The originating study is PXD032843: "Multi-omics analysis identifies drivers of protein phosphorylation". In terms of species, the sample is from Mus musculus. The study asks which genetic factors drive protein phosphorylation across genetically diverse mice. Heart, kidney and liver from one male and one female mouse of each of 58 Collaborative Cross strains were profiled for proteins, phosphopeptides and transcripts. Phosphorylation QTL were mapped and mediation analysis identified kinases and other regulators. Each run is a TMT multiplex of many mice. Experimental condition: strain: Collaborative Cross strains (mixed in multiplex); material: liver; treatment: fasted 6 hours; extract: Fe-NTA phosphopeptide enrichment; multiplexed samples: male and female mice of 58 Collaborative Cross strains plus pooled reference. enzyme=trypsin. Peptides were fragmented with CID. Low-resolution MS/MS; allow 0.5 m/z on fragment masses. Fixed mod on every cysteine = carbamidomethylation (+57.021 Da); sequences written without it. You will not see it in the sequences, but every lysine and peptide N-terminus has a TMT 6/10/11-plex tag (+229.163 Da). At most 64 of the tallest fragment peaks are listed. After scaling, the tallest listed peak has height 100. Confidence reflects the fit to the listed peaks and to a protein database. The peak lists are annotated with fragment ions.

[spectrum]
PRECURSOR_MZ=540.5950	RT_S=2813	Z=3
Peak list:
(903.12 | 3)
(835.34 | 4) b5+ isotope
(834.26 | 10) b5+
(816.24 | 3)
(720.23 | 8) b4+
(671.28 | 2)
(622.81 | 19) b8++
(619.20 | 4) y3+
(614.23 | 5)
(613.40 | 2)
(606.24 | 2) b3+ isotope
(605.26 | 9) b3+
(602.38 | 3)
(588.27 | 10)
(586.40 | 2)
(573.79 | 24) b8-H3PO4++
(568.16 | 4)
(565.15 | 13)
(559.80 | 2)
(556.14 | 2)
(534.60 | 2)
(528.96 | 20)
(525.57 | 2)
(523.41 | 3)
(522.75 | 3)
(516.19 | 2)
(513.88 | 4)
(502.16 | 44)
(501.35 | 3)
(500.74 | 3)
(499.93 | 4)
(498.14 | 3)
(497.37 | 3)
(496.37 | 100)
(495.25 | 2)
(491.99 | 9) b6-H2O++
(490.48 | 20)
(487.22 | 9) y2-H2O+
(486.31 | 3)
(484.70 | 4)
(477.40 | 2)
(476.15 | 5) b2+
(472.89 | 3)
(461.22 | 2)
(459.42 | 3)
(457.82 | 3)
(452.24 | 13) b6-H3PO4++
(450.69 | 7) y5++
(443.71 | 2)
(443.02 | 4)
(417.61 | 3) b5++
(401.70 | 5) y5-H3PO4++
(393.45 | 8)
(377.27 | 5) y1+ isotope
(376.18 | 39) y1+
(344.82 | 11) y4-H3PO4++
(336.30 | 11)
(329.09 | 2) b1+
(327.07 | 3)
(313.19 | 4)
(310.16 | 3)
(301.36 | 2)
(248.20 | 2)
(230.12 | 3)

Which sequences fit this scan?
VFEDNS(ph)NEK [99%]

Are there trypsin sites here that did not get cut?
None were missed.